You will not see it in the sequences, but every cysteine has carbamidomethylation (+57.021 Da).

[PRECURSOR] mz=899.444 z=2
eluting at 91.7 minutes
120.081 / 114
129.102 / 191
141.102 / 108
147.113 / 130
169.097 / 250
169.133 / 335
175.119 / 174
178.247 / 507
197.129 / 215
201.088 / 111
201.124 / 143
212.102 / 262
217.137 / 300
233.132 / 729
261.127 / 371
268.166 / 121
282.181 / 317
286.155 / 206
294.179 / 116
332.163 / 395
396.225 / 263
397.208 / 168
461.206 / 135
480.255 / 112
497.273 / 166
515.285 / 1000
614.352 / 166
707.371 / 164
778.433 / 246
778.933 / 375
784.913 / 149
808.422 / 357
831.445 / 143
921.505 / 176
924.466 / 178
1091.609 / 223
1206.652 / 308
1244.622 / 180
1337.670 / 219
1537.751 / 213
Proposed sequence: M[Oxidation]IAEMN[Deamidated]GLITGNEIFK - 99%
Assignments: immonium F at 120.081, y1-18 at 129.102, y1 at 147.113, b2-64 at 197.129, a2 at 233.132, b2 at 261.127, b3-64 at 268.166, y2 at 294.179, b3 at 332.163, b4-64 at 397.208, b4 at 461.206, y6 at 707.371, y7 at 808.422, y8 at 921.505, y10 at 1091.609, y11 at 1206.652, y12 at 1337.670, y14 at 1537.751

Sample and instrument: Organism: Moorella thermoacetica ATCC 39073. Sample conditions: strain: ATCC 39073. The sample was digested using trypsin. Instrument and fragmentation method: Orbitrap Fusion Lumos, HCD.